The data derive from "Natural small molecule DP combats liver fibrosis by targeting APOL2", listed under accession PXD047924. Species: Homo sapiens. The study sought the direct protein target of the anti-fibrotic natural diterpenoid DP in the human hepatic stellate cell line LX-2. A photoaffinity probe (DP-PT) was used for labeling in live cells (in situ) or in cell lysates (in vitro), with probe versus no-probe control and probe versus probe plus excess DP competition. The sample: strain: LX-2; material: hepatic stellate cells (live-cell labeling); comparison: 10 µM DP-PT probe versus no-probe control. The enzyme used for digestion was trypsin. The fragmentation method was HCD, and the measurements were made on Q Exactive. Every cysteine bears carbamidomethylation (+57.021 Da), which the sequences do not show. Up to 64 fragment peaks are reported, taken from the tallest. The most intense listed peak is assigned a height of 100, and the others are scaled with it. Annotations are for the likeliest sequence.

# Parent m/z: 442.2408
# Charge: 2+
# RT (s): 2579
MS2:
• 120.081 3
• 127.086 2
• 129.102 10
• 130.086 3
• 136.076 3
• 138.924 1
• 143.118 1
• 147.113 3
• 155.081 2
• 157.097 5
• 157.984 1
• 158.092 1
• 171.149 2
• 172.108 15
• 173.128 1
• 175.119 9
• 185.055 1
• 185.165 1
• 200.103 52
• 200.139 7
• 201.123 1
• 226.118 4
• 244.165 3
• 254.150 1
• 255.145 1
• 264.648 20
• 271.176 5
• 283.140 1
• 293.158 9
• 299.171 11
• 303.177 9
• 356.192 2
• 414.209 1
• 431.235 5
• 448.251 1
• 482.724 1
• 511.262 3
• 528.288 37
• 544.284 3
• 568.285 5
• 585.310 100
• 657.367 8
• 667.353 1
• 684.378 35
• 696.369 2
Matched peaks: 175.119 y_1 | 303.177 y_3 | 431.235 y_4 | 528.288 y_5 | 264.648 y_5^2+ | 585.310 y_6 | 293.158 y_6^2+ | 684.378 y_7 | 200.103 b_2 | 299.171 b_3 | 356.192 b_4 | 158.092 y_1-NH3 | 414.209 y_4-NH3 | 511.262 y_5-NH3 | 568.285 y_6-NH3 | 667.353 y_7-NH3 | 172.108 a_2 | 271.176 a_3 | 127.086 internal GP-CO | 129.102 internal VG-CO | 155.081 internal GP | 157.097 internal VG | 226.118 internal PQ | 254.150 internal VGP | 283.140 internal GPQ
Possible identities:
#1 (+43.01)-GVVGPQGAR: 85%
Mods: carbamylation on the N-terminus; Formula: C36H62N14O12; Calculated mass: 882.4672 Da; Explained intensity: 88%; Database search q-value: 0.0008; Protein: Collagen alpha-2(I) chain (COL1A2, P08123); Organism: Homo sapiens; Order taken from the database: G1-V2, G7-A8